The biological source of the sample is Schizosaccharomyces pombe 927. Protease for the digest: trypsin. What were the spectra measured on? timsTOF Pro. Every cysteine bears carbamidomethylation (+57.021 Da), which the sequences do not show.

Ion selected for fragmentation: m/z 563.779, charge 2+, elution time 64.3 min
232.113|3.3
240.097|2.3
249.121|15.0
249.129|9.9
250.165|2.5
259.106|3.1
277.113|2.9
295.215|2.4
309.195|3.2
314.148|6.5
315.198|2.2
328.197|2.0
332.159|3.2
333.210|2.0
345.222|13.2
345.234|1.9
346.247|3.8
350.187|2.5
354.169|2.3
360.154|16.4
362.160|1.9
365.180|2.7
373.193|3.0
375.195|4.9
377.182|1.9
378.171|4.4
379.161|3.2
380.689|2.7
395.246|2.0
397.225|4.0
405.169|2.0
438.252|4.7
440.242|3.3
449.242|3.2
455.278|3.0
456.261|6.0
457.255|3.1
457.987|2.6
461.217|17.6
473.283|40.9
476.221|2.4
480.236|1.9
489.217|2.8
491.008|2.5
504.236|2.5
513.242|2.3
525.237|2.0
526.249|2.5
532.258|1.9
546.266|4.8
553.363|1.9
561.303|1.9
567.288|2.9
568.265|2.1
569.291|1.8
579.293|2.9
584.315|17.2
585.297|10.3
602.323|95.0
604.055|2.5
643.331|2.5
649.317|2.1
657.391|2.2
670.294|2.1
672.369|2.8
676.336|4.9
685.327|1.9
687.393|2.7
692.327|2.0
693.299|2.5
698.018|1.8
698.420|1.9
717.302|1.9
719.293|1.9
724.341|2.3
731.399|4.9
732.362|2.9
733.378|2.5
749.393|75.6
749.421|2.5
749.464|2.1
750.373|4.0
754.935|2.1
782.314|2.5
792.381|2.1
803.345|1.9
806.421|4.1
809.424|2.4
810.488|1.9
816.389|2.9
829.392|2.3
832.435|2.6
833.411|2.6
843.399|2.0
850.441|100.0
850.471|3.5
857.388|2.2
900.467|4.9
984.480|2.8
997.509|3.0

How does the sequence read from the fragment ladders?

Precursor: m/z 563.779; charge: 2+; neutral mass: 1125.543 Da.

Here is the y series, read from the C-terminus and starting from water plus a proton (19.018):
y? 345.222: +326.204 = residues not identified by this step
y? 473.283: +128.061 = Q
y? 602.323: +129.040 = E
y? 749.393: +147.070 = F
y? 850.441: +101.048 = T
y? 997.509: +147.068 = F
Subtracting the last y ion from MH+: 129.04 = E

The b series goes from the N-terminus, and its starting value is a proton (1.007):
b2 277.113: +276.106 = a mass that would fit E + F
b3 378.171: +101.058 = T
b4 525.237: +147.066 = F

Result: EFTFEQ[gap 326.204], incomplete where a mass is shown.

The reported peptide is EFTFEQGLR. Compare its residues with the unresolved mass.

326.204 = GLR (calculated 326.207)
The peptide's calculated mass is 1125.545 Da.

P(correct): 99%
Labelled peaks: a2+ (249.12), b2-H2O+ (259.11), b2+ (277.11), y3-NH3+ (328.20), y3+ (345.22), b3-H2O+ (360.15), y6++ (375.20), b3+ (378.17), y4-NH3+ (456.26), y4+ (473.28), b4+ (525.24), y5-H2O+ (584.32), y5-NH3+ (585.30), y5+ (602.32), y6-NH3+ (732.36), y6+ (749.39), y7-H2O+ (832.44), y7-NH3+ (833.41), y7+ (850.44), y8+ (997.51)